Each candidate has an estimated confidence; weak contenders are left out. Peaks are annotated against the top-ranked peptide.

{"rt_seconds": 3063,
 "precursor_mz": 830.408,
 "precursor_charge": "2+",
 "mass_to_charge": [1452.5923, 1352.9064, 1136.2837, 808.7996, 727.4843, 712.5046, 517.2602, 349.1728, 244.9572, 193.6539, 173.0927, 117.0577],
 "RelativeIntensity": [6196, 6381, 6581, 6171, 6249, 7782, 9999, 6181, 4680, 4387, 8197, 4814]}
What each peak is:
517.2602,y5
173.0927,b2
349.1728,y3
Top candidate: TALGEGNTVNWPASDK, uncertain

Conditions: Experimental condition: organism: Homo sapiens; strain: RKO; material: cell lysate; treatment: anti-PD-L1 pull-down; extract: immunoprecipitate, in-gel tryptic digest. Digested with trypsin. Fragmentation was carried out by HCD, with LTQ Orbitrap Elite as the instrument.